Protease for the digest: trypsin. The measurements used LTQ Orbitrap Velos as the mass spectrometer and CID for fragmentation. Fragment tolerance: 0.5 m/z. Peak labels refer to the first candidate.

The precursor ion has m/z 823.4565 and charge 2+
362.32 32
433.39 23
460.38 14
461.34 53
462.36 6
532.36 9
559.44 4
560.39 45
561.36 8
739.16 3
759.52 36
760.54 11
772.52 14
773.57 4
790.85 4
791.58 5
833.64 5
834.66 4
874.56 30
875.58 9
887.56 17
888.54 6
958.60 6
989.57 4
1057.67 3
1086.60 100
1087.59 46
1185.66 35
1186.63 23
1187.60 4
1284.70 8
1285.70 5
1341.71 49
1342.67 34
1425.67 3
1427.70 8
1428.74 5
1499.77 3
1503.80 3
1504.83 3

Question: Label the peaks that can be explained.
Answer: 460.38 y4, 759.52 y7, 874.56 y8, 989.57 y9, 1086.60 y10, 1185.66 y11, 1284.70 y12, 362.32 b1, 461.34 b2, 560.39 b3, 772.52 b5, 887.56 b6, 958.60 b7, 1057.67 b8, 433.39 a2, 532.36 a3, 462.36 b2 13C, 561.36 b3 13C, 760.54 y7 13C, 773.57 b5 13C, 875.58 y8 13C, 888.54 b6 13C, 1087.59 y10 13C, 1285.70 y12 13C

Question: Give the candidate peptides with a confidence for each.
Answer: [iTRAQ8plex]-GVVPDDAVETLAR, 0.98

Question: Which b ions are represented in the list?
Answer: b1, b2, b3, b5, b6, b7 and b8.